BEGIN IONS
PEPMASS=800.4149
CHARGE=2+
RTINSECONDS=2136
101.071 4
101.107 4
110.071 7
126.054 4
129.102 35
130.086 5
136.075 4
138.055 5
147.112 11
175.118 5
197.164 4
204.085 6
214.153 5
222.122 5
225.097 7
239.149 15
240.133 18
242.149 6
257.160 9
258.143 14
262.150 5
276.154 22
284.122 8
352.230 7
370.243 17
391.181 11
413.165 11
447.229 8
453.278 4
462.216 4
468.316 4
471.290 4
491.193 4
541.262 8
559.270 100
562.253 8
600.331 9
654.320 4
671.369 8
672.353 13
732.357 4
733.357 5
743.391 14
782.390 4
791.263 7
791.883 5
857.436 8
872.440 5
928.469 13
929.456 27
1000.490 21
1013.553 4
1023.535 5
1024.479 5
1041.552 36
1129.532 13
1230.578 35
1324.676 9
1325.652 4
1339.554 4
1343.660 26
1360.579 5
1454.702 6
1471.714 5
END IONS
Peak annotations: y1 at 147.112, y2 at 276.154, y3 at 391.181, y4 at 462.216, y5 at 559.270, y6 at 672.353, y7 at 743.391, y8 at 872.440, y9 at 929.456, y10 at 1000.490, y11 at 1129.532, y12 at 1230.578, y13 at 1343.660, y14 at 1471.714, b2 at 257.160, b3 at 370.243, b4 at 471.290, b5 at 600.331, b6 at 671.369, b8 at 857.436, b9 at 928.469, b10 at 1041.552, b13 at 1324.676, y1-H2O at 129.102, y1-NH3 at 130.086, y2-H2O at 258.143, y5-H2O at 541.262, y13-H2O at 1325.652, y14-NH3 at 1454.702, b2-H2O at 239.149, b2-NH3 at 240.133, b3-H2O at 352.230, b4-H2O at 453.278, b10-H2O at 1023.535, b13-NH3 2+ at 654.320, a1 at 101.107, a10 at 1013.553, int. QI-CO at 214.153, int. QI at 242.149, int. PAD at 284.122, int. PADE at 413.165, immonium Q at 101.071
Peptide candidates:
1. KQITEAGEALPADEK (prob. 99%)
Mods: none; Molecular formula: C68H114N18O26; Explained intensity: 84%; From protein: Chaperone protein DnaK (dnaK, O34241); Protein positions: 547-561; Species: Vibrio cholerae; Observed mass: 1598.815 Da; Stretches of unproven order: none

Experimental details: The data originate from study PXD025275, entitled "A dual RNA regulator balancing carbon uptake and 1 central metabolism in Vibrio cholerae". Sampled organism(s): Vibrio cholerae O1 biovar El Tor str. N16961. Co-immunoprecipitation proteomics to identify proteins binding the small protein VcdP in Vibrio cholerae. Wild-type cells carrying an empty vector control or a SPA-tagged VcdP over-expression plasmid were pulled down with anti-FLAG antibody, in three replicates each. The protease here was trypsin. Instrument and fragmentation method: Q Exactive Plus, HCD.